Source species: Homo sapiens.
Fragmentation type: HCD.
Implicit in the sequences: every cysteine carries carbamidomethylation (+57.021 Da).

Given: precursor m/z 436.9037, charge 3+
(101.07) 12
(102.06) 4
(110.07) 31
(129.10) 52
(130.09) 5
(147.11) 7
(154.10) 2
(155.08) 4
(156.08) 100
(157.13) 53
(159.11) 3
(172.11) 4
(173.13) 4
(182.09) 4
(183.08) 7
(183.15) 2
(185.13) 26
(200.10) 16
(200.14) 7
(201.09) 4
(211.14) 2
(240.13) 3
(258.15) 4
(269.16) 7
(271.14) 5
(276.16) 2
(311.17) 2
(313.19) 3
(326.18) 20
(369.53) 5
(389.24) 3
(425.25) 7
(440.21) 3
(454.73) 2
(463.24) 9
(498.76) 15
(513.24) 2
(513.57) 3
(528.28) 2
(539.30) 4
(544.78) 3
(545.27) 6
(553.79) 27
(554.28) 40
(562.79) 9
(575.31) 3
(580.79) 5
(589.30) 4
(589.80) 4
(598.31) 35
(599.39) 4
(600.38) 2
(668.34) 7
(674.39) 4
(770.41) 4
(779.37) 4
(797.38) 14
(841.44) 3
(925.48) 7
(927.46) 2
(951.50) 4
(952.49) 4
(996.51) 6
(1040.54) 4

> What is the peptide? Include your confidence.
LAQAKEENVGLH
Reliability: 99%
Close rivals: none

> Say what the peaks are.
* 156.08 = y1
* 157.13 = a2
* 554.28 = y10-17^2
* 598.31 = y11^2
* 110.07 = immonium H
* 553.79 = y10-18^2
* 185.13 = b2
* 326.18 = y3
* 200.10 = internal AQ
* 498.76 = y9^2
* 797.38 = y7
* 101.07 = immonium Q
* 463.24 = y8^2
* 562.79 = y10^2
* 269.16 = y2
* 425.25 = y4
* 925.48 = y8
* 668.34 = y6
* 200.14 = internal AK
* 996.51 = y9
* 271.14 = internal AQA
* 539.30 = y5
* 102.06 = immonium E
* 172.11 = internal AQ-28
* 258.15 = internal KE
* 770.41 = b7
* 1040.54 = b10
* 589.80 = y11-18^2 isotope
* 779.37 = y7-18
* 589.30 = y11-18^2
* 240.13 = internal KE-18
* 313.19 = b3
* 454.73 = y8-17^2

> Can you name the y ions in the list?
y1, y2, y3, y4, y5, y6, y7, y8, y9, y10 and y11.

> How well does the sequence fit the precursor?
Theoretical m/z 436.9017; mass error +4.5 ppm.